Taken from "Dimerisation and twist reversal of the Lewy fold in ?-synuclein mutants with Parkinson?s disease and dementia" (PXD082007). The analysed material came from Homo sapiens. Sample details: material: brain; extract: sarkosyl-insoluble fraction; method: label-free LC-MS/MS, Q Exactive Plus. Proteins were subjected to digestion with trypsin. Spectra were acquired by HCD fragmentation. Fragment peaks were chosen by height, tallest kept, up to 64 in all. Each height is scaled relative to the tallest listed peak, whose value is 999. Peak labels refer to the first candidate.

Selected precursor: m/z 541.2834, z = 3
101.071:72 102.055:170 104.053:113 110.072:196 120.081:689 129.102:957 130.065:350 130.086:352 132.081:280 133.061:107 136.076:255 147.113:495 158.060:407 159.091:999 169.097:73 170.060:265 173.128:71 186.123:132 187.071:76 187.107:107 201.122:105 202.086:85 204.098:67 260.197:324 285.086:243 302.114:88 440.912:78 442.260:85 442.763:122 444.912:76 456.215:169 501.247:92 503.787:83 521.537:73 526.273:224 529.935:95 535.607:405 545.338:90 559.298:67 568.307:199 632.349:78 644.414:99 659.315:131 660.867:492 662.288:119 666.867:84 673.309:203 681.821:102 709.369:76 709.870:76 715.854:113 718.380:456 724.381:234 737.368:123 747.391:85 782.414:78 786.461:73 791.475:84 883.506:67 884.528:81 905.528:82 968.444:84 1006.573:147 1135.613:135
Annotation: y(1) +K at 147.113 | y(2) +I at 260.197 | y(4) +RE at 545.338 | y(5) +V at 644.414 | y(6) +F at 791.475 | y(7) +N at 905.528 | y(8) +T at 1006.573 | y(8) 2+ at 503.787 | y(9) +E at 1135.613 | y(9) 2+ at 568.307 | y(10) 2+ +K at 632.349 | y(11) 2+ +G at 660.867 | y(11) 3+ at 440.912 | y(12) 2+ +D at 718.380 | b(2) +WD at 302.114 | b(11) 2+ at 681.821 | y(1)-H2O at 129.102 | y(1)-NH3 at 130.086 | y(9)-H2O 2+ at 559.298 | y(12)-H2O 2+ at 709.369 | y(12)-NH3 2+ at 709.870 | b(11)-NH3 2+ at 673.309 | p-NH3 3+ at 535.607 | internal GK at 186.123 | E immonium at 102.055 | F immonium at 120.081 | W immonium at 159.091
Top candidate: WDGKETNFVREIK - 0.99
Elemental formula: C73H112N20O22
Intensity explained: 58%
Bond coverage: 11 of 12
Source protein: Fatty acid-binding protein, brain (FABP7, O15540)
Location: 98-110
Precursor neutral mass: 1620.828 Da